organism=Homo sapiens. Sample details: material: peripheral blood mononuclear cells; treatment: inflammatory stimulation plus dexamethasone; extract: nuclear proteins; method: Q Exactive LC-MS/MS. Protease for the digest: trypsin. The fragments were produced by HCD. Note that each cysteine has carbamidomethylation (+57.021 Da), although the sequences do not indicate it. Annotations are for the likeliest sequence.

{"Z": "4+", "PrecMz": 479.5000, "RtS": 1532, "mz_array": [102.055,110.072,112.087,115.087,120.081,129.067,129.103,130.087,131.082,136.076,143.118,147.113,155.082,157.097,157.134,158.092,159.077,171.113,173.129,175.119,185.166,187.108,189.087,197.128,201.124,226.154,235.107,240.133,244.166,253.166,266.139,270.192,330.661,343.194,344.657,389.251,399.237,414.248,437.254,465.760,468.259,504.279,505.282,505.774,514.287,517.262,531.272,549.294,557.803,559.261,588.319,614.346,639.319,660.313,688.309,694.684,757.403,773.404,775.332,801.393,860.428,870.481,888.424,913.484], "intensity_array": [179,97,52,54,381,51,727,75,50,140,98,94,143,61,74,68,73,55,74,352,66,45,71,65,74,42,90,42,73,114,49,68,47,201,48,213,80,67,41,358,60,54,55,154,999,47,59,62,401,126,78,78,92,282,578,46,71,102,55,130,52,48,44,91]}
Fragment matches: {"175.119": "y1 +R", "389.251": "y3 +LT", "504.279": "y4 +D", "437.254": "y7^2 +VNR", "465.760": "y8^2 +G", "514.287": "y9^2 +P", "343.194": "y9^3", "557.803": "y10^2 +S", "614.346": "y11^2 +L", "270.192": "b2 +LR", "399.237": "b3 +E", "559.261": "b4 +C", "688.309": "b5 +E", "344.657": "b5^2", "801.393": "b6 +L", "888.424": "b7 +S", "158.092": "y1-NH3", "757.403": "y6-NH3", "913.484": "y8-NH3", "505.282": "y9-H2O^2", "505.774": "y9-NH3^2", "549.294": "y10-NH3^2", "253.166": "b2-NH3", "531.272": "a4", "660.313": "a5", "773.404": "a6", "860.428": "a7", "129.103": "int. GV-CO", "155.082": "int. PG", "157.097": "int. GV", "173.129": "int. LS-CO", "201.124": "int. LS", "639.319": "int. PGVNRD", "102.055": "imm(E)", "112.087": "imm(R-NH3)"}
Call: LRECELSPGVNRDLTR - high
Monoisotopic mass: 1913.9741 Da
Precursor error: -1.7 ppm
Explained intensity: 74%
Backbone bonds with an ion: 11 of 15
Species: Homo sapiens
Precursor neutral mass: 1913.971 Da